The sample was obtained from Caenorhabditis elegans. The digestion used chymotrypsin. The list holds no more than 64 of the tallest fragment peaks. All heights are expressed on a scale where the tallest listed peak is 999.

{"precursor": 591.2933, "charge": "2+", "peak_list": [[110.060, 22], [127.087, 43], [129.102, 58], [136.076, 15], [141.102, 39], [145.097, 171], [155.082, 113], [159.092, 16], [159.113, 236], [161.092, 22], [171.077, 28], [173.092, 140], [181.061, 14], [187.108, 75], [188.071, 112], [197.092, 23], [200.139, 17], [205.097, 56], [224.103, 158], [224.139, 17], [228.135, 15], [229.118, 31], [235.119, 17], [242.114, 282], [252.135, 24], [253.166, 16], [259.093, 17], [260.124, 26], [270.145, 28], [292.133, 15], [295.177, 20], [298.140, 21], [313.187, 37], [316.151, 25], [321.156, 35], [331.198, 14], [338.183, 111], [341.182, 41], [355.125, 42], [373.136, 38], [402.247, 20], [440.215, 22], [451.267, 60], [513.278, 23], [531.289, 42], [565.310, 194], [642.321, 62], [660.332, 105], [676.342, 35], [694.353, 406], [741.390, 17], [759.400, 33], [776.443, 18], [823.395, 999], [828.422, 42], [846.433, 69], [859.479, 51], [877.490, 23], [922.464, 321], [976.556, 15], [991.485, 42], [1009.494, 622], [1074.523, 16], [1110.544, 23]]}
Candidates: {"ATSVEENIRY": 0.99}
Theoretical neutral mass: 1180.5724 Da
Precursor mass error: -0.3 ppm
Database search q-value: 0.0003
Taxon: Caenorhabditis elegans
Stretches of unproven order: R9-Y10
Peak identities:
136.08  imm Y
145.10  a2
155.08  b2-18
159.11  internal-SV-28
173.09  b2
187.11  internal-SV
200.14  internal-NI-28
228.14  internal-NI
229.12  internal-VE
242.11  b3-18
259.09  internal-EE
260.12  b3
298.14  internal-SVE-18
316.15  internal-SVE
321.16  y2-17
338.18  y2
341.18  b4-18
355.13  internal-EEN-18
373.14  internal-EEN
451.27  y3
513.28  internal-ENIR
565.31  y4
676.34  y5-18
694.35  y5
823.40  y6
922.46  y7
991.49  y8-18
1009.49  y8
1110.54  y9